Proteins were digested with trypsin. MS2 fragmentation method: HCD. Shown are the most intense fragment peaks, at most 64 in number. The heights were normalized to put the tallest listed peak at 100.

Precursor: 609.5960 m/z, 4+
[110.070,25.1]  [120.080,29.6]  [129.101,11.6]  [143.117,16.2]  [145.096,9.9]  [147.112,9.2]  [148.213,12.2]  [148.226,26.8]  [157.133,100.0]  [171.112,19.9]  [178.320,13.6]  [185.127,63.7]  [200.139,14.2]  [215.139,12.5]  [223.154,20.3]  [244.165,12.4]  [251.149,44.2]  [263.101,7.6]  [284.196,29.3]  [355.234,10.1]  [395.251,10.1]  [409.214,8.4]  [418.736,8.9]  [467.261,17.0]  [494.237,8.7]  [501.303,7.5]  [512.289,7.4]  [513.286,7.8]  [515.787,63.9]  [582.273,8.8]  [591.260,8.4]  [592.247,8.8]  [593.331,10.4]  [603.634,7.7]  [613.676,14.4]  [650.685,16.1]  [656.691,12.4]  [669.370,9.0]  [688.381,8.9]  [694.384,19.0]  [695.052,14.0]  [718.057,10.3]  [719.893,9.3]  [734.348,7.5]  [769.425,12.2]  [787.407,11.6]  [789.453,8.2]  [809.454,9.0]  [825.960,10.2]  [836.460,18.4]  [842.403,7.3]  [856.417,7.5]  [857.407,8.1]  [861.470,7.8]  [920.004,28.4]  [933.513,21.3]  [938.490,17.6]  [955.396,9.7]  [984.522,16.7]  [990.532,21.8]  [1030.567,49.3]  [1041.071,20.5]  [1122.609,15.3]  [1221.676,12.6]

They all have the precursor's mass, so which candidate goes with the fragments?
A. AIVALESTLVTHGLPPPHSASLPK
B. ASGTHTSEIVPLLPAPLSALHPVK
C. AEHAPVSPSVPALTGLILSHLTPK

Answer: A
The number of matched b and y ions is 23 for A, 2 for B and 2 for C.

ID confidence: near certain, 99%
Matched peaks: 147.11 (y1), 244.17 (y2), 836.46 (y8), 418.74 (y8²⁺), 933.51 (y9), 467.26 (y9²⁺), 1030.57 (y10), 515.79 (y10²⁺), 669.37 (y13²⁺), 719.89 (y14²⁺), 769.43 (y15²⁺), 513.29 (y15³⁺), 825.96 (y16²⁺), 920.00 (y18²⁺), 613.68 (y18³⁺), 984.52 (y19²⁺), 656.69 (y19³⁺), 1041.07 (y20²⁺), 694.38 (y20³⁺), 718.06 (y21³⁺), 185.13 (b2), 284.20 (b3), 355.23 (b4), 129.10 (y1-H2O), 157.13 (a2), 143.12 (int(VA-CO)), 171.11 (int(VA)), 215.14 (int(TL)), 110.07 (immonium H)